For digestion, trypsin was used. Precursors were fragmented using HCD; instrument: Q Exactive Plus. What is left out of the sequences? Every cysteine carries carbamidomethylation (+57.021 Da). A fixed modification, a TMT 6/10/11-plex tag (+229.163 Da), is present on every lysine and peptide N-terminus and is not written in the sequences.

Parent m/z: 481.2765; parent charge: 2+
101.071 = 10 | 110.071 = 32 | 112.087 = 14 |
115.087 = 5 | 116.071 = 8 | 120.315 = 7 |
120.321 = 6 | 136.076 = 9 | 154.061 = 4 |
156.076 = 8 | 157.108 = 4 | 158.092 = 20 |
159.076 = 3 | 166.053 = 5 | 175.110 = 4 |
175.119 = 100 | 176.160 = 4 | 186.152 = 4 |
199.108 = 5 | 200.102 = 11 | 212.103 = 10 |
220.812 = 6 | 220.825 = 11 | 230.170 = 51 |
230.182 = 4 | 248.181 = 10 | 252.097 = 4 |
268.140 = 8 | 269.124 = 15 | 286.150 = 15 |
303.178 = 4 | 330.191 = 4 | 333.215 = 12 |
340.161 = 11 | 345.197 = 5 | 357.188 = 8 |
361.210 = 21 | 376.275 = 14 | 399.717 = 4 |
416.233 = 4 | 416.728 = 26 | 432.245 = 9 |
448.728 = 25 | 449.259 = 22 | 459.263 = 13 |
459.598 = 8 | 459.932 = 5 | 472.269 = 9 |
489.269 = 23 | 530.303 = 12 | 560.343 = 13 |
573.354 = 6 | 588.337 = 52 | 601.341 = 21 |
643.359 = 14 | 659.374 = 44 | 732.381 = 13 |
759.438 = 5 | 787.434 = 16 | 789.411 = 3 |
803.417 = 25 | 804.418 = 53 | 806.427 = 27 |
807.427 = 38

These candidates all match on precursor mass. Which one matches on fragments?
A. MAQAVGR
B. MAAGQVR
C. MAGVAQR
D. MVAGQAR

MAGVAQR, candidate C.

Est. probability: 99%
Fragment annotation: y1 (175.119), y2 (303.178), y5 (530.303), y6 (601.341), b1 (361.210), b2 (432.245), b3 (489.269), b4 (588.337), b5 (659.374), b6 (787.434), y1-H2O (157.108), y1-NH3 (158.092), y2-NH3 (286.150), y3-NH3 (357.188), a1 (333.215), a4 (560.343), a6 (759.438), prec-H2O 2+ (472.269), Imm-Q (101.071), Imm-R-NH3 (112.087), tag ion (230.170)